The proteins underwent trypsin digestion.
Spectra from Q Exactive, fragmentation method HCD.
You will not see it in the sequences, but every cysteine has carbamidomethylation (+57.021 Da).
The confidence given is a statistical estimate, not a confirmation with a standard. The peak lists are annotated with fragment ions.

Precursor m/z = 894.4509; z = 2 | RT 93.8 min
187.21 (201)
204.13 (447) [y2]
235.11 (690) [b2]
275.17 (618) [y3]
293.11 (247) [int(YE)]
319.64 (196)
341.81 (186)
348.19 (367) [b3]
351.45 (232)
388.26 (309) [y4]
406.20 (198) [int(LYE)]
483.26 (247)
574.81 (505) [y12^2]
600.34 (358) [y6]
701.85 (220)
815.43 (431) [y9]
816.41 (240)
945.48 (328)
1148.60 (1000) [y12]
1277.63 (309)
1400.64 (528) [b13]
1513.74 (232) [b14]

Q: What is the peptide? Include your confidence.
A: YALYEPVHGSAPDIAGK (near certain, 99%)

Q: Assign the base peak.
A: That's y12 at m/z 1148.60, in other words the last 12 residues (PVHGSAPDIAGK), charge 1+.

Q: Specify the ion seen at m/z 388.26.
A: At m/z 388.26: y4, corresponding to the last 4 residues (IAGK), charge 1+.